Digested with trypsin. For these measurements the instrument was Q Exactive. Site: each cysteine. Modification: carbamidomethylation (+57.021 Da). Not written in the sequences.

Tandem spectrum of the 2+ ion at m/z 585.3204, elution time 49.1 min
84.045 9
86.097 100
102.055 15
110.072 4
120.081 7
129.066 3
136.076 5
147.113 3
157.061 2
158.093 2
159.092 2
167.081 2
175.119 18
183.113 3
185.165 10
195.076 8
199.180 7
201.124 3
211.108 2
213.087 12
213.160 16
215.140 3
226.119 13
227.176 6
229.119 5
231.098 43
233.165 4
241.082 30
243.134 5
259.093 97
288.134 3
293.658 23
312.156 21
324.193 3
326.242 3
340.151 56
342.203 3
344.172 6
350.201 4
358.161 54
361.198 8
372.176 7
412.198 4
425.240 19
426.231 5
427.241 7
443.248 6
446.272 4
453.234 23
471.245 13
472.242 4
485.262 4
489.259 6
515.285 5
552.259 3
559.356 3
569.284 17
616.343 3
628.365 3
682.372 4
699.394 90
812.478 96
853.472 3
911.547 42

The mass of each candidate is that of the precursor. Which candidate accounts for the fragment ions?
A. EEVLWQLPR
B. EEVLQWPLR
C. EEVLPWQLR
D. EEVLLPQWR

EEVLLPQWR (D).

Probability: 99%
Peaks accounted for: 86.097 immonium L/I; 259.093 b2; 812.478 y6; 699.394 y5; 340.151 b3-H2O; 358.161 b3; 231.098 a2; 911.547 y7; 241.082 b2-H2O; 293.658 y4^2+; 453.234 b4-H2O; 175.119 y1; 569.284 y4-NH3; 213.160 internal-VL; 102.055 a1; 471.245 b4; 226.119 internal-PQ; 185.165 internal-VL-CO; 84.045 immonium E-H2O; 361.198 y2; 199.180 internal-LL-CO; 227.176 internal-LL; 344.172 y2-NH3; 443.248 a4; 489.259 y3; 229.119 internal-EV; 412.198 internal-PQW; 350.201 y5^2+; 472.242 b4 isotope; 682.372 y5-NH3; 201.124 internal-EV-CO; 326.242 internal-VLL; 342.203 internal-EVL; 324.193 internal-EVL-H2O; 158.093 y1-NH3; 211.108 internal-EV-H2O; 159.092 immonium W